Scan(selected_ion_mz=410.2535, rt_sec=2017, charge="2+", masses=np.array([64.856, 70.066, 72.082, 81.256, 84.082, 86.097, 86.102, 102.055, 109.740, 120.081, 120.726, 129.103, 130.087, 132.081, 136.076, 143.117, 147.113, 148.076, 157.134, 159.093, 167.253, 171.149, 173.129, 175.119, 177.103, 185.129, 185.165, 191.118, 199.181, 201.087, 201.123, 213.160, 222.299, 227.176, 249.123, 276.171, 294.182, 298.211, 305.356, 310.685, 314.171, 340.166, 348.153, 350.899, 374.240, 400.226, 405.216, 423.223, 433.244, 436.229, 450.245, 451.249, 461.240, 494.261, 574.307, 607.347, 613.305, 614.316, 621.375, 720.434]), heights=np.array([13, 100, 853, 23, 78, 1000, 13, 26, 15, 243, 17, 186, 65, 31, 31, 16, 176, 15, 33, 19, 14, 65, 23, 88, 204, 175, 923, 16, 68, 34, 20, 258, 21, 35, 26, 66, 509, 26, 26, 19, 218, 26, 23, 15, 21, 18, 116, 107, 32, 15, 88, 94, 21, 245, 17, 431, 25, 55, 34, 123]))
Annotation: y(1) 147.113 | y(2) 294.182 | y(3) 423.223 | y(4) 494.261 | y(5) 607.347 | y(6) 720.434 | b(2) 213.160 | y(1)-H2O 129.103 | y(1)-NH3 130.087 | y(2)-H2O 276.171 | y(3)-H2O 405.216 | a(2) 185.165 | int(LA-CO) 157.134 | int(LA) 185.129 | int(LL-CO) 199.181 | int(AE) 201.087 | int(LL) 227.176 | int(LLA) 298.211 | int(LAE) 314.171 | int(AEF) 348.153 | int(LAEF) 461.240 | immonium V 72.082 | immonium K-NH3 84.082 | immonium L/I 86.097 | immonium E 102.055 | immonium F 120.081
Suggested sequence: VLLAEFK (prob. 0.99)
Modified residues: none
Molecular formula: C40H66N8O10
Theoretical neutral mass: 818.4902 Da
Error: +2.8 ppm
Cleavages seen: 6 of 6
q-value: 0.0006
Residues whose order the peaks leave open: none

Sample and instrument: Biological source: Verticillium dahliae JR2. The proteins had been digested by trypsin. Acquired on Q Exactive HF with HCD.